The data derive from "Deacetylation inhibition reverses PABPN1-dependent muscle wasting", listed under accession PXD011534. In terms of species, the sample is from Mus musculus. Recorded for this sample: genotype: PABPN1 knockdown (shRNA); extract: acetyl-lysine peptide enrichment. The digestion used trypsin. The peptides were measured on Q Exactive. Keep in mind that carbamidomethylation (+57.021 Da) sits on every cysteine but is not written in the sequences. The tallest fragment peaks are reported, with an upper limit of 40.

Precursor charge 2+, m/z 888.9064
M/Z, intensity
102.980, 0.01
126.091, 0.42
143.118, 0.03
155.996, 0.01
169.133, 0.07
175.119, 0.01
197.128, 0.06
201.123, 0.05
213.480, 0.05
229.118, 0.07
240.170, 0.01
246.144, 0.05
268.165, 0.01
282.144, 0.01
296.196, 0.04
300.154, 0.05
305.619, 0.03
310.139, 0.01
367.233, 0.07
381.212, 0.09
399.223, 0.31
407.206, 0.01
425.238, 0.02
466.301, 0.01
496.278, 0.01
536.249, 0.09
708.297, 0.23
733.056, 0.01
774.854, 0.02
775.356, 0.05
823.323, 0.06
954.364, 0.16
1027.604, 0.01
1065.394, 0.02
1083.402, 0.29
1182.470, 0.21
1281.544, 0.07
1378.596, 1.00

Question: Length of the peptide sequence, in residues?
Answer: The peptide has 15 residues.

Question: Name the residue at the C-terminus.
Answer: Arginine (R).

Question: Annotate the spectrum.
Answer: 175.119 is y1+, 407.206 is y3+, 536.249 is y4+, 708.297 is y6+, 823.323 is y7+, 954.364 is y8+, 1083.402 is y9+, 1182.470 is y10+, 1281.544 is y11+, 1378.596 is y12+, 774.854 is y13++, 229.118 is b2+, 399.223 is b3+, 496.278 is b4+, 1065.394 is y9-H2O+, 381.212 is b3-H2O+, 201.123 is a2+, 169.133 is internal-PV-CO, 197.128 is internal-PV, 240.170 is internal-K[Acetyl]P-CO, 268.165 is internal-K[Acetyl]P, 282.144 is internal-EK[Acetyl]-H2O, 296.196 is internal-PVV, 300.154 is internal-EK[Acetyl], 367.233 is internal-K[Acetyl]PV, 425.238 is internal-PVVE, 466.301 is internal-K[Acetyl]PVV, 126.091 is imm(K(ac)-NH3), 143.118 is imm(K(ac))

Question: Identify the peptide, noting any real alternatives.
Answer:
1. VEK[Acetyl]PVVEMDGDEMTR (99%)